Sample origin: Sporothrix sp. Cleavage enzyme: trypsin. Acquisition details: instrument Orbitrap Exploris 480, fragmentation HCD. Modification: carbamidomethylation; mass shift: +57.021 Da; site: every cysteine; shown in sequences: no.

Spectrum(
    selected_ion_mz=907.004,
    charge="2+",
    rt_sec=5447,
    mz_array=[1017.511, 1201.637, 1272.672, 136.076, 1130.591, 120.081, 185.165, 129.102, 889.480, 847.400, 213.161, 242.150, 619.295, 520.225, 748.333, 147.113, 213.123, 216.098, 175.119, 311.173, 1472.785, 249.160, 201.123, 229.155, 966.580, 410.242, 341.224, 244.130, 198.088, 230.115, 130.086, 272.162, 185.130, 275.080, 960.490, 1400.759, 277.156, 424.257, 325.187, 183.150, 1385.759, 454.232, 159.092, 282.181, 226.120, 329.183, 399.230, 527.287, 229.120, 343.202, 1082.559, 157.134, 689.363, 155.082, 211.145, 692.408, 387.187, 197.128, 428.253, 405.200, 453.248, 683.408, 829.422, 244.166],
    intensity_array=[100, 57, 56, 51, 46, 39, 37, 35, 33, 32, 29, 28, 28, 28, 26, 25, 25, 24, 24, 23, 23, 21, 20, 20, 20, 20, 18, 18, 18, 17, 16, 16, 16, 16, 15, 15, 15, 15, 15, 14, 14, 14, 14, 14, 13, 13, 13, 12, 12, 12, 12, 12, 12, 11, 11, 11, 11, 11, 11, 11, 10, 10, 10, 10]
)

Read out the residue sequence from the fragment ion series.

With m/z 907.004 and charge 2+, the precursor has a neutral mass of 1811.993 Da.

y ions: C-terminus first, starting mass water plus a proton (19.018):
y1 147.113: +128.095 = K
y3 405.200: +258.087 = tentatively E + E
y4 520.225: +115.025 = D
y5 619.295: +99.070 = V
y6 748.333: +129.038 = E
y7 847.400: +99.067 = V
y8 960.490: +113.090 = L/I
y9 1017.511: +57.021 = G
y10 1130.591: +113.080 = L/I
y11 1201.637: +71.046 = A
y12 1272.672: +71.035 = A
y13 1385.759: +113.087 = L/I
y14 1472.785: +87.026 = S
MH+ minus the last y ion: 340.22 = a stretch that the mass alone does not identify

Beginning at a proton (1.007), read the b ions from the N-terminus:
b2 213.161: +212.154 = tentatively L/I + V, order unknown
b3 341.224: +128.063 = Q
b4 428.253: +87.029 = S
b(n) 683.408: +255.155 = tentatively R + V, order unknown

These singly charged ions give only part of the sequence: [gap 212.154]QSLAALGLVEVD[gap 258.087]K. L is written for L/I.

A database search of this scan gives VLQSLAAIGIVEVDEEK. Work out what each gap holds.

The gap of 212.154 is VL, calculated 212.152.
The gap of 258.087 is EE, calculated 258.085.
The whole peptide comes to 1811.988 Da, against 1811.993 measured.

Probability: 0.99
Peak labels: 1017.511 = y9 | 1201.637 = y11 | 1272.672 = y12 | 1130.591 = y10 | 185.165 = a2 | 129.102 = y1-H2O | 847.400 = y7 | 213.161 = b2 | 242.150 = LQ internal | 619.295 = y5 | 520.225 = y4 | 748.333 = y6 | 147.113 = y1 | 216.098 = QS internal | 311.173 = LQS-H2O internal | 1472.785 = y14 | 201.123 = SL internal | 410.242 = b4-H2O | 341.224 = b3 | 198.088 = QS-H2O internal | 130.086 = y1-NH3 | 272.162 = SLA internal | 185.130 = LA internal | 960.490 = y8 | 1385.759 = y13 | 329.183 = LQS internal | 229.120 = VE internal | 157.134 = LA-CO internal | 387.187 = y3-H2O | 428.253 = b4 | 405.200 = y3 | 683.408 = b7